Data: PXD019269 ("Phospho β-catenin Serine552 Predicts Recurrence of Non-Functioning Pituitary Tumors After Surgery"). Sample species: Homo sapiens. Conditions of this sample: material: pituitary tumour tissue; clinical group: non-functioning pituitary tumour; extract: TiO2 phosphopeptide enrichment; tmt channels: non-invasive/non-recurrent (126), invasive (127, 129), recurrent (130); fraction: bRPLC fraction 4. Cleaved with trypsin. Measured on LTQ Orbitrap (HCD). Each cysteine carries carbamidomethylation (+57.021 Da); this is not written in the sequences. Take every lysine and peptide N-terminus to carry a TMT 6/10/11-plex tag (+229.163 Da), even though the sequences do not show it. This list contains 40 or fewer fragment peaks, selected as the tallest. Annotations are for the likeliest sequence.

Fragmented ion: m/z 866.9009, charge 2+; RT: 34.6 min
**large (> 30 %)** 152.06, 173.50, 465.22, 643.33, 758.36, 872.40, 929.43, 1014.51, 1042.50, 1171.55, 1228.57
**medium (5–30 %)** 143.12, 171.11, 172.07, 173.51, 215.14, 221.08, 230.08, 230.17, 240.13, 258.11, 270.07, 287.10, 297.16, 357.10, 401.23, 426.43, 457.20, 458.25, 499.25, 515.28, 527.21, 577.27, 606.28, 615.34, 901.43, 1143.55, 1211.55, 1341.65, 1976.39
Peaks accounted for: [(221.08, "y2 +DS"), (401.23, "b3 +GGG"), (458.25, "b4 +G"), (515.28, "b5 +G"), (643.33, "b6 +Q"), (758.36, "b7 +D"), (872.40, "b8 +N"), (929.43, "b9 +G"), (1042.50, "b10 +L"), (1171.55, "b11 +E"), (1228.57, "b12 +G"), (1341.65, "b13 +L"), (1211.55, "b12-NH3"), (615.34, "a6"), (901.43, "a9"), (1014.51, "a10"), (1143.55, "a11"), (143.12, "GL-CO internal"), (171.11, "GL internal"), (172.07, "NG internal"), (230.08, "DN internal"), (287.10, "DNG internal"), (230.17, "tag ion")]
Best candidate: GGGGGQDNGLEGLGNDS 99%
Mods: only the fixed ones
Formula: C65[13C]4H110N21[15N]O30
Mass error: +0.6 ppm
Bonds covered: 12 of 16
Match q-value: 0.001
Organism: Homo sapiens
Termini: one end was not made by the enzyme
Stretches of unproven order: G1-G3, G14-N15, D16-S17